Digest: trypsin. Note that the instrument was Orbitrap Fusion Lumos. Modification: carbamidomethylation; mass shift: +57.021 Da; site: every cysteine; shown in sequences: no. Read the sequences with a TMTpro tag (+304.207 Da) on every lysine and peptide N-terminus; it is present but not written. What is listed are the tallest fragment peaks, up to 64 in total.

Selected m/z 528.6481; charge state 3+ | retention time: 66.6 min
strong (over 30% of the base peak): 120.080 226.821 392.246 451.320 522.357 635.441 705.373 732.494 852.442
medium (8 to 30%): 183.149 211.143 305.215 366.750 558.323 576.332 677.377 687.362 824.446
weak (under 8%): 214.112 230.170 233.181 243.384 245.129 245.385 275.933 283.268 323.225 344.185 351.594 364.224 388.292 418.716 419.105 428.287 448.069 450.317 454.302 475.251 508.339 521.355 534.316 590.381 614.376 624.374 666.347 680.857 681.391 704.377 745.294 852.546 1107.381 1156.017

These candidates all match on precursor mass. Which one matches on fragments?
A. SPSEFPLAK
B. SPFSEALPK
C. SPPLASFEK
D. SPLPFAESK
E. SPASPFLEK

Answer A: SPSEFPLAK. Count the b and y ions that match: 9 for A, 5 for B, 3 for C, 2 for D and 2 for E.

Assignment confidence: 99%
Ions assigned: 451.320 y1; 522.357 y2; 635.441 y3; 732.494 y4; 366.750 y4^2+; 392.246 b1; 576.332 b3; 705.373 b4; 852.442 b5; 558.323 b3-H2O; 687.362 b4-H2O; 677.377 a4; 824.446 a5; 183.149 internal PL-CO; 211.143 internal PL; 245.129 internal FP; 120.080 F immonium; 305.215 cleaved tag